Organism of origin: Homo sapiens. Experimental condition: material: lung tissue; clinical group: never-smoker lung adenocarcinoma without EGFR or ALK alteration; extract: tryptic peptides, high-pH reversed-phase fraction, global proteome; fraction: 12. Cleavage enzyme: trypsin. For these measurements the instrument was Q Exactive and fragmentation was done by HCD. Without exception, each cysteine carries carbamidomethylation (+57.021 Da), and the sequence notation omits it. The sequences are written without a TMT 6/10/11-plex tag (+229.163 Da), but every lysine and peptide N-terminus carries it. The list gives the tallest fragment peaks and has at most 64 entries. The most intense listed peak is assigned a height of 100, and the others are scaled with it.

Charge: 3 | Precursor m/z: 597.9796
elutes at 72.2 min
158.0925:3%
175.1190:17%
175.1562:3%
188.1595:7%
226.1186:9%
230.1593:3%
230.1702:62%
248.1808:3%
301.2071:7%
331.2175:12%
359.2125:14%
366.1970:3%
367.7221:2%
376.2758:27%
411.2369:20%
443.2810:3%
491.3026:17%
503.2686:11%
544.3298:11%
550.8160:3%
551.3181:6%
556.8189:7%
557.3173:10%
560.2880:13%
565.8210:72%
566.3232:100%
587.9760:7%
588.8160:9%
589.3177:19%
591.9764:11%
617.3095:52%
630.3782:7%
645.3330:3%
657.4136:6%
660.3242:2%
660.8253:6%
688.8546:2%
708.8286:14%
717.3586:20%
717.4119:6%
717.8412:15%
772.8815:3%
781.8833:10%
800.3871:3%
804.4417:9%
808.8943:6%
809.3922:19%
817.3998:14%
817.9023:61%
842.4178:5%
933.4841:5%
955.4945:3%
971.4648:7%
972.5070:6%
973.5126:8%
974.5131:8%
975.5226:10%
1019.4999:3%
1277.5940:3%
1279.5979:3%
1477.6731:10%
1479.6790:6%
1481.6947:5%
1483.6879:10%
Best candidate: EGSGGPQESSRDK
Reliability: high
Not ruled out: none
Modifications: only the fixed ones
Error: +0.3 ppm
Matched intensity: 40%
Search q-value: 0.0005
Precursor neutral mass: 1790.917 Da
Residues the ladder does not order: P6-Q7, S10-R11
Matched peaks: 230.1702 [tag ion] | 331.2175 [a1+] | 359.2125 [b1+] | 367.7221 [y4++] | 376.2758 [y1+] | 411.2369 [y5++] | 491.3026 [y2+] | 503.2686 [b3+] | 560.2880 [b4+] | 589.3177 [a5+] | 591.9764 [precursor-H2O+++] | 617.3095 [b5+] | 630.3782 [y3-NH3+] | 645.3330 [y10++] | 688.8546 [y11++] | 708.8286 [b12++] | 717.3586 [y12++] | 717.4119 [y4-NH3+] | 804.4417 [y5-NH3+] | 842.4178 [b7+] | 933.4841 [y6-NH3+] | 971.4648 [b8+]